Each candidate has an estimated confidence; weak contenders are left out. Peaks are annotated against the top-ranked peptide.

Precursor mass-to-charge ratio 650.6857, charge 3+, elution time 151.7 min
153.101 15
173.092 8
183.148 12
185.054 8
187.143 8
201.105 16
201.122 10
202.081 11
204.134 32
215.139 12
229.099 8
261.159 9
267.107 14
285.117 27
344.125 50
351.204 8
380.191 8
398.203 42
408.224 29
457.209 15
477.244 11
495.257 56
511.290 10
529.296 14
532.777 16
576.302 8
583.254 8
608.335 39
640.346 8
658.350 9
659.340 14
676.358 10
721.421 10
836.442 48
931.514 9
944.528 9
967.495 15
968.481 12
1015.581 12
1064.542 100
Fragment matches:
mz,ion
204.134,y2 +GK
351.204,y3 +F
408.224,y4 +G
495.257,y5 +S
608.335,y6 +L
721.421,y7 +L
836.442,y8 +D
967.495,y9 +M
1064.542,y10 +P
532.777,y10^2
202.081,b2 +NS
529.296,b5 +TII
676.358,b6 +F
477.244,y5-H2O
185.054,b2-NH3
285.117,b3-H2O
398.203,b4-H2O
511.290,b5-H2O
658.350,b6-H2O
659.340,b6-NH3
187.143,TI-CO internal
201.105,PM-CO internal
201.122,LS internal
215.139,TI internal
229.099,PM internal
261.159,IF internal
344.125,PMD internal
457.209,LPMD internal
Hits:
1. NSTIIFPLPMDLLSGFGK, 99%
PTMs: none
Molecular formula: C91H144N20O25S
Theoretical neutral mass: 1949.0332 Da
Intensity explained: 84%
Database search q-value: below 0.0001

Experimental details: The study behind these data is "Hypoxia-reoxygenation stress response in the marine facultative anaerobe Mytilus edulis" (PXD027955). The sample was prepared from Mytilus edulis. Recorded for this sample: material: digestive gland mitochondria; extract: phosphoprotein enrichment; treatment: hypoxia-reoxygenation (10 min anoxia, 15 min reoxygenation). Proteolysis: trypsin. MS instrument: Q Exactive.